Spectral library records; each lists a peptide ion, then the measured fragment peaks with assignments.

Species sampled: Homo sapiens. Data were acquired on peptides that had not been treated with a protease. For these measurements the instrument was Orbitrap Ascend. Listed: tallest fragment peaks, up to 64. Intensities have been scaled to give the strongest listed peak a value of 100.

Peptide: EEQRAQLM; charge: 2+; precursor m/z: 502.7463
110.07 4
120.08 3
129.10 5
133.03 9
136.08 12
149.04 26
150.06 15 y1
182.08 4
188.07 8
195.08 3
197.13 3
200.10 3
205.10 3
213.09 4
215.14 3
217.08 5
221.08 11
231.10 6 a2
241.08 5 b2-H2O
243.13 3
249.12 2
251.10 3
260.16 4
263.14 15 y2
279.10 2
281.05 100
283.03 2
299.06 28
326.97 5
329.10 3
341.02 13
344.98 10
356.20 5 int(QRA)
359.03 5
362.67 3 b6-H2O^2+
369.14 5 b3-H2O
415.04 39
467.24 3
484.26 5 int(QRAQ)
493.75 3 precursor-H2O^2+
525.24 21 b4-H2O
543.25 3 b4
571.34 2
579.25 3
595.30 2
596.28 18 b5-H2O
613.31 14
614.30 5
618.34 8 y5
696.34 7
714.36 7 a6
724.34 60 b6-H2O
729.38 2 y6-NH3
742.35 42 b6
746.40 17 y6
792.40 3
809.43 10
810.42 2
820.39 8
827.44 10 a7
837.42 24 b7-H2O
855.43 16 b7
892.44 3
1003.49 14
Chance of being right: 99%